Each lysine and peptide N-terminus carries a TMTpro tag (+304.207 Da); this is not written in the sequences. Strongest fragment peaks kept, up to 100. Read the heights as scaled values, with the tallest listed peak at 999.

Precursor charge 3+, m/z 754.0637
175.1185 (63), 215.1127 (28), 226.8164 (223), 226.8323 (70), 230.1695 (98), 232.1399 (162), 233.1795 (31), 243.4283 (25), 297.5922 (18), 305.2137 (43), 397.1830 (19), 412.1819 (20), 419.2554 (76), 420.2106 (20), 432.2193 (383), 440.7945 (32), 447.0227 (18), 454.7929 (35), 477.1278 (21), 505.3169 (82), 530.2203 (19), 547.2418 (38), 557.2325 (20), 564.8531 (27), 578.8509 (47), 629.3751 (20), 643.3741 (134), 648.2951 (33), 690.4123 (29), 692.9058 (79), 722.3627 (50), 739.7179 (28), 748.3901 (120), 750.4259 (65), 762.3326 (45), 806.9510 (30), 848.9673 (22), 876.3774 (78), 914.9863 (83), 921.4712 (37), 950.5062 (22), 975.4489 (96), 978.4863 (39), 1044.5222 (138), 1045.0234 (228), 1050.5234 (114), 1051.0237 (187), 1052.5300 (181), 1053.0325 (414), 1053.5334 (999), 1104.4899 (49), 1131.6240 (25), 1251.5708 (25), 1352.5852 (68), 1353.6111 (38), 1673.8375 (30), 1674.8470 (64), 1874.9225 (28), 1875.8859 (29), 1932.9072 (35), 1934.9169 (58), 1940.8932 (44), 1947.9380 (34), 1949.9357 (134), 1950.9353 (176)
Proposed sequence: NGKTFEVNNTDAEGR
Probability: 99%
Chemical formula: C83[13C]14H156N24[15N]4O33
Monoisotopic mass: 2259.1741 Da
Mass error: -2.1 ppm
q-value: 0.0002
Fragment ions:
- 175.1185: y1
- 215.1127: y2-NH3
- 232.1399: y2
- 305.2137: tag ion
- 419.2554: b1
- 432.2193: y4
- 454.7929: b3++
- 505.3169: b4++
- 530.2203: y5-NH3
- 547.2418: y5
- 578.8509: b5++
- 643.3741: b6++
- 648.2951: y6
- 692.9058: b7++
- 748.3901: parent-NH3+++
- 762.3326: y7
- 806.9510: b9++
- 848.9673: b10-NH3++
- 876.3774: y8
- 914.9863: b11++
- 921.4712: y14++
- 950.5062: b12++
- 975.4489: y9
- 1104.4899: y10
- 1251.5708: y11

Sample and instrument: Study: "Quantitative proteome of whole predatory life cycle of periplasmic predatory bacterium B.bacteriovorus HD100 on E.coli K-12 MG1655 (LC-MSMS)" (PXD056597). Derived from Bdellovibrio bacteriovorus HD100. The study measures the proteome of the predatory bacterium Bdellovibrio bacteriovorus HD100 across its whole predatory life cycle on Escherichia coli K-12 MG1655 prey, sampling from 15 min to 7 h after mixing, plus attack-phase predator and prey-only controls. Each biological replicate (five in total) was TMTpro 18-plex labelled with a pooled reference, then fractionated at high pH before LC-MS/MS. Experimental condition: strain: HD100 and K-12 MG1655; material: cell pellet; genotype: wild type; medium: Ca/HEPES buffer. Proteins were subjected to digestion with trypsin. Instrument used: Orbitrap Fusion Lumos.